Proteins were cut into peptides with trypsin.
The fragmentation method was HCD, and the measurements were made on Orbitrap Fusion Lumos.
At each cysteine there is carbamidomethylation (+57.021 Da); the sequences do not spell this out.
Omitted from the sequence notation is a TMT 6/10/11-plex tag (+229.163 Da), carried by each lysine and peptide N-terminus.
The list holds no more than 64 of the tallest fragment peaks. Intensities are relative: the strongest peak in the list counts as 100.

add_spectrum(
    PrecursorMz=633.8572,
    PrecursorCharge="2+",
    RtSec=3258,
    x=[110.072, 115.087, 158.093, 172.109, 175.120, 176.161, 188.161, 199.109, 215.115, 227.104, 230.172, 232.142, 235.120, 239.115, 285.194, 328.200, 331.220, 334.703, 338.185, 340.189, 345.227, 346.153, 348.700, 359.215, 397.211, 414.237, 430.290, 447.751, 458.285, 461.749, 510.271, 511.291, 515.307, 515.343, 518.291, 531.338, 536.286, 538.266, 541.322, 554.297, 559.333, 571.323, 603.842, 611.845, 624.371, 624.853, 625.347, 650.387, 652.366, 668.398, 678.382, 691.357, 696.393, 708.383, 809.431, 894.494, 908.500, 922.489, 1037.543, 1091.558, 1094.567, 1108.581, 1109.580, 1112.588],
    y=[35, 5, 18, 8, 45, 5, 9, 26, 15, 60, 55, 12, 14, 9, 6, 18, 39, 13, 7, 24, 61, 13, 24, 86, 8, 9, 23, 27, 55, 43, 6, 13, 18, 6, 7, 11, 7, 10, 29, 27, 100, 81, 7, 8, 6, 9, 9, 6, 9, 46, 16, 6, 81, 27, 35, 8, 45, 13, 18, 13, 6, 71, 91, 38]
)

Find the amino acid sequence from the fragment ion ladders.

The precursor sits at m/z 633.8572 with charge 2+, so the neutral mass is 1265.700 Da.

y series, reading in from the C-terminus, initial value water plus a proton (19.018):
y1 175.120: +156.102 = R
y2 232.142: +57.022 = G
y3 345.227: +113.085 = L/I
y5 571.323: +226.096 = a mass that would fit E + P
y6 708.383: +137.060 = H
y7 809.431: +101.048 = T
y8 908.500: +99.069 = V
From the final y ion to the full peptide (MH+): 358.21 = E with the terminal +229.16

b series, reading in from the N-terminus, initial value a proton (1.007):
b1 359.215: +358.208 = E with the terminal +229.16
b2 458.285: +99.070 = V
b3 559.333: +101.048 = T
b4 696.393: +137.060 = H
b6 922.489: +226.096 = a mass that would fit E + P
What is left from the last b ion to MH+ less water: 326.21 = residues not identified by this step

So far the sequence reads EVTH<226.096>LGR, with masses in place of the unread parts. I and L are not distinguished.

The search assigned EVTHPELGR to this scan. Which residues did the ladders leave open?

- PE: calculated 226.095, observed 226.096
Whole peptide: calculated 1265.693 Da, measured 1265.700.

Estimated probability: 99%
Fragment matches: 175.120 (y1+), 232.142 (y2+), 345.227 (y3+), 571.323 (y5+), 708.383 (y6+), 809.431 (y7+), 908.500 (y8+), 359.215 (b1+), 458.285 (b2+), 559.333 (b3+), 696.393 (b4+), 348.700 (b4++), 922.489 (b6+), 461.749 (b6++), 518.291 (b7++), 158.093 (y1-NH3+), 215.115 (y2-NH3+), 328.200 (y3-NH3+), 554.297 (y5-NH3+), 691.357 (y6-NH3+), 541.322 (b3-H2O+), 678.382 (b4-H2O+), 331.220 (a1+), 430.290 (a2+), 531.338 (a3+), 668.398 (a4+), 894.494 (a6+), 624.853 (precursor-H2O++), 625.347 (precursor-NH3++), 199.109 (PE-CO internal), 227.104 (PE internal), 235.120 (HP internal), 239.115 (TH internal), 338.185 (VTH internal), 340.189 (PEL internal), 397.211 (PELG internal), 110.072 (imm. H), 230.172 (whole tag)